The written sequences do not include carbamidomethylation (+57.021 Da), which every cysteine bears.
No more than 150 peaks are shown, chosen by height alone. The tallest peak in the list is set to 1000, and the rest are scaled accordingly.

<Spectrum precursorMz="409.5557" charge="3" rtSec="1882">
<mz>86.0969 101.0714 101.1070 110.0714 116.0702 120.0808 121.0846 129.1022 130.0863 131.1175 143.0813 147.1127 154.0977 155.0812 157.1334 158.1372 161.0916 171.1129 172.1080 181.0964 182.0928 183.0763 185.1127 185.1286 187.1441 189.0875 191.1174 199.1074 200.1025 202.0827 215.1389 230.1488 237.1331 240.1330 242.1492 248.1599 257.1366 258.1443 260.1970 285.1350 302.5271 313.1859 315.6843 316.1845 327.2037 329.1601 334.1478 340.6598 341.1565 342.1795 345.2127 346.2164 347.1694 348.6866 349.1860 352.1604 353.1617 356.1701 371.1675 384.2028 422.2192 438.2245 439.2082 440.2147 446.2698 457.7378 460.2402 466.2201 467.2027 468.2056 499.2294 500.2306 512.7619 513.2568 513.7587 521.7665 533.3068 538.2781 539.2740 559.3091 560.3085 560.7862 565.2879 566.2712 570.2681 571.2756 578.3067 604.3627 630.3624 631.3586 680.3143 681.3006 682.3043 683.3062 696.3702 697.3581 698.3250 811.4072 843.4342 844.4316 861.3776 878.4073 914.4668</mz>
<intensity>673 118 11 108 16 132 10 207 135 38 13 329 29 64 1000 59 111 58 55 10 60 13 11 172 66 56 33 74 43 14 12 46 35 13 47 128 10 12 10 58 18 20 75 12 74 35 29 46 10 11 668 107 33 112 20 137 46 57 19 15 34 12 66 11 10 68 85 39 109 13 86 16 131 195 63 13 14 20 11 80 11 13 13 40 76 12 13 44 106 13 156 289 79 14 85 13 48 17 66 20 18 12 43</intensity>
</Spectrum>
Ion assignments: y1 +K = 147.1127, y2 +T = 248.1599, y3 +P = 345.2127, y4 +D = 460.2402, y5 +V = 559.3091, y6 +H = 696.3702, y6++ = 348.6866, y7 +F = 843.4342, y7++ = 422.2192, y8 +A = 914.4668, y8++ = 457.7378, y9++ +Q = 521.7665, y10++ +L = 578.3067, b2 +AL = 185.1286, b3 +Q = 313.1859, y1-H2O = 129.1022, y1-NH3 = 130.0863, y2-H2O = 230.1488, y2-NH3++ = 116.0702, y3-H2O = 327.2037, y9-H2O++ = 512.7619, y9-NH3++ = 513.2568, a2 = 157.1334, int. PT-CO = 171.1129, int. QA-CO = 172.1080, int. PT-H2O = 181.0964, int. PT = 199.1074, int. QA = 200.1025, int. HV = 237.1331, int. LQ = 242.1492, int. FH-CO = 257.1366, int. FH = 285.1350, int. QAF = 347.1694, int. HVD = 352.1604, int. AFH = 356.1701, int. FHV = 384.2028, int. FHVD = 499.2294, imm(L/I) = 86.0969, imm(Q) = 101.0714, imm(K) = 101.1070, imm(H) = 110.0714, imm(F) = 120.0808, imm(F) M+1 = 121.0846, a2 M+1 = 158.1372, y3 M+1 = 346.2164, y6++ M+1 = 349.1860, int. HVD M+1 = 353.1617, int. FHVD M+1 = 500.2306, y9-NH3++ M+1 = 513.7587, y5 M+1 = 560.3085, y7 M+1 = 844.4316
Candidate: ALQAFHVDPTK - secure, 99%
Modifications: none
Cleavages seen: 10 of 10
Precursor neutral mass: 1225.645 Da

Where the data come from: Protein digestion was performed with trypsin. Instrument of acquisition: Q Exactive HF.